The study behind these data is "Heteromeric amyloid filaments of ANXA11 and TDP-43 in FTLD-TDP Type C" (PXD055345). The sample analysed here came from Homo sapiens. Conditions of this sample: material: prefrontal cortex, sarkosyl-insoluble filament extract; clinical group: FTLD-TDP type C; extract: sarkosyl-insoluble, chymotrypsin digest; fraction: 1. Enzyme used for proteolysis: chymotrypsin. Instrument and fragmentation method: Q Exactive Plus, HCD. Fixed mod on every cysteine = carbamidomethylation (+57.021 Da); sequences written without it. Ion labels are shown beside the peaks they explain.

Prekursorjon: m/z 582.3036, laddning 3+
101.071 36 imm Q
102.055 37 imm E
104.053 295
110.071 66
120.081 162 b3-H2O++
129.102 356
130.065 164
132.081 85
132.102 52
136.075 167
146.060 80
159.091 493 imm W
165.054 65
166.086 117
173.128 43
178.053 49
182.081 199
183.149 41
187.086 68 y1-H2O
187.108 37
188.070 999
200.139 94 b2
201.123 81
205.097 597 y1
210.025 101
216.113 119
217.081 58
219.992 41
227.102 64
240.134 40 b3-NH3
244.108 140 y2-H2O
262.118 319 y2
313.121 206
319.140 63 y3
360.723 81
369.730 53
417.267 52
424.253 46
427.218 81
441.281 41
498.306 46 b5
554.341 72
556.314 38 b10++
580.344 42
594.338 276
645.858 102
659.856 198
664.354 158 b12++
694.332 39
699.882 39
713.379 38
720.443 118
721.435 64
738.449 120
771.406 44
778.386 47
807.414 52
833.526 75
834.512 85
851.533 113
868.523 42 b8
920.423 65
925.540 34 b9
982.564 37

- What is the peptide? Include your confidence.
  1. AKGQIKEIGWTDVGGW	98%

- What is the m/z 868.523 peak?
  You are looking at b8 at m/z 868.523, which corresponds to the first 8 residues (AKGQIKEI), charge 1+.